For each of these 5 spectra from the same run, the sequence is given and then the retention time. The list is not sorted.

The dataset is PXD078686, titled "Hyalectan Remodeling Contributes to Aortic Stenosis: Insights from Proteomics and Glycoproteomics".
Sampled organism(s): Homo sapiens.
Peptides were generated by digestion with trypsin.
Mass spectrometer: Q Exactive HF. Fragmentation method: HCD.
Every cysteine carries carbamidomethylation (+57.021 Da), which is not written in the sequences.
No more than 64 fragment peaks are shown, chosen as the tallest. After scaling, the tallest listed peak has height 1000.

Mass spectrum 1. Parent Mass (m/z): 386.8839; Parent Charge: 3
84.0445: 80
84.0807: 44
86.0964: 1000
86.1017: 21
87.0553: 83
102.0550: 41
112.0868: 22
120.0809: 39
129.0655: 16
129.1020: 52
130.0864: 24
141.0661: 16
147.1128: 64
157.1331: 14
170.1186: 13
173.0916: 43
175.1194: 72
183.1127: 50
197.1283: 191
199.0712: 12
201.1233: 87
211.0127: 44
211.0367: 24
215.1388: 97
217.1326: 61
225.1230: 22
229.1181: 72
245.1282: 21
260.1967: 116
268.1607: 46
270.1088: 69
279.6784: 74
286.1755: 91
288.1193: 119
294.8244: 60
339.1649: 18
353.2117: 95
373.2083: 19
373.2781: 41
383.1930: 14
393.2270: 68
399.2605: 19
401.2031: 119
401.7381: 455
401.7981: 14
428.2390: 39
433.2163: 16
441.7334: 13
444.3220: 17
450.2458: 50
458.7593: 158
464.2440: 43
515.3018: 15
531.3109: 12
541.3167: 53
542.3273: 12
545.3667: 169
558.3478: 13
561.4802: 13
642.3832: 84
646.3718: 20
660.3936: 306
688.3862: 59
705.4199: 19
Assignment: ELNPFINRR 0.99
Explained peaks: 175.1194: y1 | 558.3478: y4 | 279.6784: y4^2+ | 705.4199: y5 | 353.2117: y5^2+ | 401.7381: y6^2+ | 268.1607: y6^3+ | 458.7593: y7^2+ | 515.3018: y8^2+ | 428.2390: y3-NH3 | 541.3167: y4-NH3 | 688.3862: y5-NH3 | 393.2270: y6-NH3^2+ | 450.2458: y7-NH3^2+ | 225.1230: b2-H2O | 339.1649: b3-H2O | 102.0550: a1 | 215.1388: a2 | 217.1326: internal PF-CO | 245.1282: internal PF | 84.0445: Imm-E-H2O | 86.0964: Imm-L/I | 87.0553: Imm-N | 112.0868: Imm-R-NH3 | 120.0809: Imm-F
tR = 32.2 min

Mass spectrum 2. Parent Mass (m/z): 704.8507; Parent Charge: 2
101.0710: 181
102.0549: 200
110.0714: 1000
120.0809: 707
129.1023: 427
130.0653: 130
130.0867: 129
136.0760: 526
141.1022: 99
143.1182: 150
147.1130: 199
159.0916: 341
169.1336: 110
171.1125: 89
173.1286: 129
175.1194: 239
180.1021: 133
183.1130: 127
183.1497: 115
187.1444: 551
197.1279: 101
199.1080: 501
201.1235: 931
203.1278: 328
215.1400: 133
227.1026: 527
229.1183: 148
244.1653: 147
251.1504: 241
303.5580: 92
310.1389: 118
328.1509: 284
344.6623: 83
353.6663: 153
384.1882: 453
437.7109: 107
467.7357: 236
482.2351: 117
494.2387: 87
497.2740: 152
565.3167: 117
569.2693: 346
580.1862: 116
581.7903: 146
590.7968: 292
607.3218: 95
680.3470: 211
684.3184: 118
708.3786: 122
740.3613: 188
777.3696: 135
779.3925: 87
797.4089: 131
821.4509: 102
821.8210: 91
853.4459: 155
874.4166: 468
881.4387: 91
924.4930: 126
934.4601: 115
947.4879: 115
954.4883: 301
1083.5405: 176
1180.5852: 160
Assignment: DLPETLNELHLD 0.99
Explained peaks: 384.1882: y3 | 497.2740: y4 | 740.3613: y6 | 853.4459: y7 | 954.4883: y8 | 1083.5405: y9 | 1180.5852: y10 | 590.7968: y10^2+ | 229.1183: b2 | 581.7903: b10^2+ | 201.1235: a2 | 310.1389: internal PET-H2O | 328.1509: internal PET | 494.2387: internal NELH | 684.3184: internal PETLNE | 102.0549: Imm-E | 110.0714: Imm-H
tR = 81.9 min

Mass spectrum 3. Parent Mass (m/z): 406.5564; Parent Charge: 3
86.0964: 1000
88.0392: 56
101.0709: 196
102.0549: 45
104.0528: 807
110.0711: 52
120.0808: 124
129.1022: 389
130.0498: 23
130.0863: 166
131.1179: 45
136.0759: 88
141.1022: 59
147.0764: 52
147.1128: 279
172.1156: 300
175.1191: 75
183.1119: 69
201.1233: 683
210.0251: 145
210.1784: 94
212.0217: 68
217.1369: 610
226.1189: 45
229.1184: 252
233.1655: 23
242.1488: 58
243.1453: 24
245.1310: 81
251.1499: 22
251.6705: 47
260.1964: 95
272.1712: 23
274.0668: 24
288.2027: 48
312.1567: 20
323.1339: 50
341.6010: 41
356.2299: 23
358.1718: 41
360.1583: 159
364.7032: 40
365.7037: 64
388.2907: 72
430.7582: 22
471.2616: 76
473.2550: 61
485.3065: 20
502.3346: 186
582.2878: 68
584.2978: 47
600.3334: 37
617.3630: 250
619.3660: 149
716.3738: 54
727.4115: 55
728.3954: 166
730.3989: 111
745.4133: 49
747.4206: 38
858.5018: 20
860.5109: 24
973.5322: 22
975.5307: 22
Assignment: MLDLQN(+0.98)NKIK 0.99
Explained peaks: 147.1128: y1 | 260.1964: y2 | 388.2907: y3 | 502.3346: y4 | 251.6705: y4^2+ | 617.3630: y5 | 745.4133: y6 | 858.5018: y7 | 973.5322: y8 | 245.1310: b2 | 360.1583: b3 | 129.1022: y1-H2O | 130.0863: y1-NH3 | 485.3065: y4-NH3 | 600.3334: y5-NH3 | 728.3954: y6-NH3 | 364.7032: y6-NH3^2+ | 217.1369: a2 | 201.1233: internal LD-CO | 229.1184: internal LD | 242.1488: internal LQ | 243.1453: internal NK | 356.2299: internal NKI | 358.1718: internal N(+0.98)NK | 86.0964: Imm-L/I | 88.0392: Imm-D | 101.0709: Imm-Q | 104.0528: Imm-M
tR = 30.4 min

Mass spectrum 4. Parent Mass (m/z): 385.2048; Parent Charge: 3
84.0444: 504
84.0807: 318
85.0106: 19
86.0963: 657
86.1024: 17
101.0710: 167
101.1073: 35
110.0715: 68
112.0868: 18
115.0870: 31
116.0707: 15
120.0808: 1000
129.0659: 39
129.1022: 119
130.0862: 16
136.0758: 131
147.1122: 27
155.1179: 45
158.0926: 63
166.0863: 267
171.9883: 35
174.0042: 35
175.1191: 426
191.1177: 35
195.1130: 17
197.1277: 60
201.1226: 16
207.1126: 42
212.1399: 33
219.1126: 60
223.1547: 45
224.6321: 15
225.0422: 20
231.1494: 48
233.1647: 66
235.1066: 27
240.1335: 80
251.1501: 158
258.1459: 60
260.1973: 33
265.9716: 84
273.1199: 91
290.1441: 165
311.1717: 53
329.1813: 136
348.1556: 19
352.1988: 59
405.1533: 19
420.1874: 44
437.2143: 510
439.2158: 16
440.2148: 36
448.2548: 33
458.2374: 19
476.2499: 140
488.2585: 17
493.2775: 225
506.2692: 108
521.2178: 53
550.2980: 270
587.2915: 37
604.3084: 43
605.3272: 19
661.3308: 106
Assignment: KEAFQLFDR 0.99
Explained peaks: 175.1191: y1 | 290.1441: y2 | 437.2143: y3 | 219.1126: y3^2+ | 550.2980: y4 | 258.1459: b2 | 329.1813: b3 | 476.2499: b4 | 604.3084: b5 | 158.0926: y1-NH3 | 273.1199: y2-NH3 | 420.1874: y3-NH3 | 661.3308: y5-NH3 | 240.1335: b2-H2O | 311.1717: b3-H2O | 458.2374: b4-H2O | 101.1073: a1 | 448.2548: a4 | 348.1556: internal EAF | 84.0444: Imm-E-H2O | 84.0807: Imm-K-NH3 | 86.0963: Imm-L/I | 101.0710: Imm-Q | 112.0868: Imm-R-NH3 | 120.0808: Imm-F
tR = 43.1 min

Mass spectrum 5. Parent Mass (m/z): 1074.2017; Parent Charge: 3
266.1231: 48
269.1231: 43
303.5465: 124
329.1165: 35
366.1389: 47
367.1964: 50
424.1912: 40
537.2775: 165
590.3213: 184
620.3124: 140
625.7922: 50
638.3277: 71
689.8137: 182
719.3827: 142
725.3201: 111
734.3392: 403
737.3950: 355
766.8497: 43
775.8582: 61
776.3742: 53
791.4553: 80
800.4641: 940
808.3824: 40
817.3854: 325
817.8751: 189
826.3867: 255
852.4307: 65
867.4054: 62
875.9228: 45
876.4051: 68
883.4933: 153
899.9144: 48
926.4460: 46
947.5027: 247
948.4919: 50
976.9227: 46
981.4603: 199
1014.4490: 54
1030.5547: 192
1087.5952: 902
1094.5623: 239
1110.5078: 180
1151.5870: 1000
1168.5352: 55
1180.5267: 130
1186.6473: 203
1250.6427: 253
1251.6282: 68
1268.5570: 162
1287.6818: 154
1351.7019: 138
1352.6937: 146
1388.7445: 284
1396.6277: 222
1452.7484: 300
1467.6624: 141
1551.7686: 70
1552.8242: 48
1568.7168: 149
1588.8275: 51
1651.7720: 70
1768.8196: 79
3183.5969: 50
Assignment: HQGTITVN(+0.98)EEGTQATTVTTVGFM(+15.99)PLSTQVR 0.98
Explained peaks: 590.3213: y5 | 800.4641: y7 | 947.5027: y8 | 1094.5623: y9 | 1151.5870: y10 | 1250.6427: y11 | 1351.7019: y12 | 1452.7484: y13 | 266.1231: b2 | 424.1912: b4 | 537.2775: b5 | 638.3277: b6 | 737.3950: b7 | 852.4307: b8 | 981.4603: b9 | 1110.5078: b10 | 1268.5570: b12 | 1396.6277: b13 | 1467.6624: b14 | 734.3392: b14^2+ | 1568.7168: b15 | 1768.8196: b17 | 883.4933: y8-CH4SO | 1388.7445: y13-CH4SO | 620.3124: b6-H2O | 719.3827: b7-H2O | 625.7922: b12-H2O^2+ | 689.8137: b13-H2O^2+ | 725.3201: b14-H2O^2+ | 775.8582: b15-H2O^2+ | 1651.7720: b16-H2O | 826.3867: b16-H2O^2+ | 875.9228: b17-H2O^2+ | 876.4051: b17-NH3^2+ | 926.4460: b18-H2O^2+ | 1352.6937: y12 iso1
tR = 63.9 min